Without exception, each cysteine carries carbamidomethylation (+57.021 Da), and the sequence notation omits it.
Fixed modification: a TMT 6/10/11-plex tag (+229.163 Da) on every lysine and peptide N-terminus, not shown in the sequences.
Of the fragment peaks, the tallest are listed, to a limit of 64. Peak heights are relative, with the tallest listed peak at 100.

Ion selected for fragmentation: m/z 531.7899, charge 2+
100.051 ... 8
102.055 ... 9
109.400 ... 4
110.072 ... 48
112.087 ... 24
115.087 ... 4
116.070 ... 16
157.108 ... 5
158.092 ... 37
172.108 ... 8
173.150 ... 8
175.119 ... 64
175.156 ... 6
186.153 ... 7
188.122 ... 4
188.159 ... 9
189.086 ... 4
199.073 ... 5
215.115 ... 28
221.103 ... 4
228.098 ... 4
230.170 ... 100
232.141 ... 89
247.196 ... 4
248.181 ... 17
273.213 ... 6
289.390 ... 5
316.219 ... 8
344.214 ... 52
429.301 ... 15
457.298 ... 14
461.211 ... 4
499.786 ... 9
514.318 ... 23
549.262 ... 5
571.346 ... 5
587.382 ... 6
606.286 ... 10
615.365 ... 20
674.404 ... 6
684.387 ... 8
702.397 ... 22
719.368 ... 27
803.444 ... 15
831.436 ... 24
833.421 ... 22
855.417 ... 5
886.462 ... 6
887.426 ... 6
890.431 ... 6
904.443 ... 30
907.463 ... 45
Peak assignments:
immonium E	102.055
immonium R-NH3	112.087
y1-H2O+	157.108
y1-NH3+	158.092
y1+	175.119
internal TS	189.086
y2-NH3+	215.115
cleaved tag	230.170
y2+	232.141
a1+	316.219
b1+	344.214
a2+	429.301
b2+	457.298
b3+	514.318
y5+	549.262
y6+	606.286
b4+	615.365
a5+	674.404
b5-H2O+	684.387
b5+	702.397
y7+	719.368
a6+	803.444
b6+	831.436
Possible sequences:
  NLGTSEGR [0.99]
Theoretical neutral mass: 1061.5668 Da
Precursor mass error: -1.5 ppm
Bonds covered: 7 of 7
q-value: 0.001
Source protein: Hepatocyte growth factor receptor (MET, P08581)
Protein's organism: Homo sapiens
Precursor neutral mass: 1061.565 Da
Cleavage: one end was not made by the enzyme
Stretches of unproven order: none

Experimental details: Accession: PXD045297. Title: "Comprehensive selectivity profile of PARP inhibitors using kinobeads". Sample source (organism): Homo sapiens. The sample was digested using trypsin.